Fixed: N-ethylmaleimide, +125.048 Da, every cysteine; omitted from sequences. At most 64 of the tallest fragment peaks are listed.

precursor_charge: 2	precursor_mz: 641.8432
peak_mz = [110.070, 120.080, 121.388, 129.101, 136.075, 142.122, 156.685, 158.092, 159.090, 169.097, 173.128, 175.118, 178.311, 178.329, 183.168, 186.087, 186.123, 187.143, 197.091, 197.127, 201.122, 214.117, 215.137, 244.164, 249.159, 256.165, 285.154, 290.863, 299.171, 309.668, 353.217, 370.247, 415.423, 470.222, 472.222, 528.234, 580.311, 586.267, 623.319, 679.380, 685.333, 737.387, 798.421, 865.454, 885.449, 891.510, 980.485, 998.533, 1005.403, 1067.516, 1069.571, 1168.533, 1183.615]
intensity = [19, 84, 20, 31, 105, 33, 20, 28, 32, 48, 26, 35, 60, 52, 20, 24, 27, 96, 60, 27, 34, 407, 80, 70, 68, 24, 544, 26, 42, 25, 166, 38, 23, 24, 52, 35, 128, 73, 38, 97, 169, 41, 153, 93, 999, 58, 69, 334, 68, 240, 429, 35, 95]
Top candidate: VNAISLVNCPK
Estimated probability: 99%
Modifications: only the fixed ones; Explained intensity: 64%; Backbone bonds with an ion: 9 of 10; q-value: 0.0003; Stretches of unproven order: P10-K11
Interpreted peaks: 129.10 (y1-H2O), 158.09 (int. NA-CO), 173.13 (int. IS-CO), 186.09 (int. NA), 186.12 (a2), 197.09 (b2-NH3), 201.12 (int. IS), 214.12 (b2), 244.16 (y2), 285.15 (b3), 299.17 (int. NAI), 472.22 (y3), 586.27 (y4), 685.33 (y5), 798.42 (y6), 885.45 (y7), 998.53 (y8), 1069.57 (y9), 1183.62 (y10)

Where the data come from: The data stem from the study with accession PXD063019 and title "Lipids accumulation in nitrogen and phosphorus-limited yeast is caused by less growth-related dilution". The study's record names Yarrowia lipolytica and Rhodotorula toruloides. Experimental condition: strain: IFO0880; material: cells; method: label-free data-dependent acquisition, Orbitrap Fusion Lumos. Proteins were subjected to digestion with trypsin. Fragmentation used: HCD.